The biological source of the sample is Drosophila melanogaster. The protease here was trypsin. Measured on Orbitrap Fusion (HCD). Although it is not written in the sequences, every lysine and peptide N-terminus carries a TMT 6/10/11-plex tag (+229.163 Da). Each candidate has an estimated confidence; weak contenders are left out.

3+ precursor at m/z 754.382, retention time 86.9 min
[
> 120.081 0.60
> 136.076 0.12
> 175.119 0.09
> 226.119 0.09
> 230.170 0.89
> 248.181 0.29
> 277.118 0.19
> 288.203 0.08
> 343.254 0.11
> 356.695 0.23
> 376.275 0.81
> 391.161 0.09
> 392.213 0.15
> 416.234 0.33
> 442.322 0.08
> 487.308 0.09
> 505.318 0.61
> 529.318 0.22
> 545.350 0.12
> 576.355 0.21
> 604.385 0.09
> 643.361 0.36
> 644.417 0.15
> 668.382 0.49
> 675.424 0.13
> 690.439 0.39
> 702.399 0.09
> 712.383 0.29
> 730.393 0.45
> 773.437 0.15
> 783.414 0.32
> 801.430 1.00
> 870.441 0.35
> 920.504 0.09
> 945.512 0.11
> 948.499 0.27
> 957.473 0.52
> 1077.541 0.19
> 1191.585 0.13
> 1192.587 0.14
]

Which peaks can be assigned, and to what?
imm. F = 120.081, imm. Y = 136.076, intact tag = 230.170, int(FE) = 277.118, y1+ = 376.275, int(FEN) = 391.161, b2+ = 416.234, y2-H2O+ = 487.308, y2+ = 505.318, b3+ = 529.318, b4+ = 643.361, y3+ = 668.382, a5+ = 702.399, b5-H2O+ = 712.383, b5+ = 730.393, a6+ = 773.437, y4+ = 783.414, b6+ = 801.430, y5+ = 870.441, a7+ = 920.504, b7+ = 948.499, y6+ = 957.473, b8+ = 1077.541, b9+ = 1191.585, b9+ isotope = 1192.587

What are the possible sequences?
ADINSAFENLSSDYEK (99%)

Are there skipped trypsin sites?
No.